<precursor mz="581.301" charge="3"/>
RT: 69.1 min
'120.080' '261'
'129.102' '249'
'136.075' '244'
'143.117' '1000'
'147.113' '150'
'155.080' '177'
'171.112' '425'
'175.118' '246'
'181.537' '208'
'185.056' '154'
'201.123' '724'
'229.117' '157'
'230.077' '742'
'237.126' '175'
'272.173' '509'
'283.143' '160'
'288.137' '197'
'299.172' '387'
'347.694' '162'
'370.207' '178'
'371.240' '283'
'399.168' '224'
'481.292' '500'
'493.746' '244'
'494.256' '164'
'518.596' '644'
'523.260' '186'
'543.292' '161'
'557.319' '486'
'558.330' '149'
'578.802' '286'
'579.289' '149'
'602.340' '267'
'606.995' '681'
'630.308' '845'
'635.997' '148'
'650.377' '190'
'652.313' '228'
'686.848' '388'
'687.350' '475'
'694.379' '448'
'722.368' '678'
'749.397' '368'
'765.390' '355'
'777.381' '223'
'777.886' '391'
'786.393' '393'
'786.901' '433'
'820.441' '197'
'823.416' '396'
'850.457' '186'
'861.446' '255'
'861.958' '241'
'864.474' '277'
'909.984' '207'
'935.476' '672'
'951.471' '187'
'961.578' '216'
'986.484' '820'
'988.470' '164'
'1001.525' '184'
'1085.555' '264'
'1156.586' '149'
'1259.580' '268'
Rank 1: AVQALCAVYEHWVPR (prob. 0.99)
Modified residues: none
Molecular formula: C80H120N22O20S
Intensity explained: 51%
Bond coverage: 13 of 14
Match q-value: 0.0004
Protein match: UDP-glucose 6-dehydrogenase (UGDH, O60701)
Neutral mass: 1740.881 Da
Assigned peaks:
'120.080' '261' (unknown)
'129.102' '249' (unknown)
'136.075' '244' (imm(Y))
'143.117' '1000' (a2+)
'147.113' '150' (unknown)
'155.080' '177' (unknown)
'171.112' '425' (b2+)
'175.118' '246' (y1+)
'181.537' '208' (unknown)
'185.056' '154' (unknown)
'201.123' '724' (unknown)
'229.117' '157' (unknown)
'230.077' '742' (unknown)
'237.126' '175' (unknown)
'272.173' '509' (y2+)
'283.143' '160' (unknown)
'288.137' '197' (int ALC)
'299.172' '387' (b3+)
'347.694' '162' (y5++)
'370.207' '178' (b4+)
'371.240' '283' (y3+)
'399.168' '224' (unknown)
'481.292' '500' (unknown)
'493.746' '244' (y7++)
'494.256' '164' (unknown)
'518.596' '644' (unknown)
'523.260' '186' (unknown)
'543.292' '161' (unknown)
'557.319' '486' (y4+)
'558.330' '149' (unknown)
'578.802' '286' (y9++)
'579.289' '149' (unknown)
'602.340' '267' (unknown)
'606.995' '681' (unknown)
'630.308' '845' (y10++)
'635.997' '148' (unknown)
'650.377' '190' (unknown)
'652.313' '228' (unknown)
'686.848' '388' (y11++)
'687.350' '475' (y11++ isotope)
'694.379' '448' (y5+)
'722.368' '678' (y12++)
'749.397' '368' (unknown)
'765.390' '355' (unknown)
'777.381' '223' (y13-H2O++)
'777.886' '391' (y13-NH3++)
'786.393' '393' (y13++)
'786.901' '433' (y13++ isotope)
'820.441' '197' (unknown)
'823.416' '396' (y6+)
'850.457' '186' (unknown)
'861.446' '255' (unknown)
'861.958' '241' (unknown)
'864.474' '277' (unknown)
'909.984' '207' (unknown)
'935.476' '672' (unknown)
'951.471' '187' (unknown)
'961.578' '216' (unknown)
'986.484' '820' (y7+)
'988.470' '164' (unknown)
'1001.525' '184' (unknown)
'1085.555' '264' (y8+)
'1156.586' '149' (y9+)
'1259.580' '268' (y10+)

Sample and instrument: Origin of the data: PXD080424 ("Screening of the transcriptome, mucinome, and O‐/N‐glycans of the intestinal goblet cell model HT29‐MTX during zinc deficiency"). The sample was taken from Homo sapiens. The protease here was trypsin. MS2 spectra: HCD, acquired on Orbitrap Eclipse.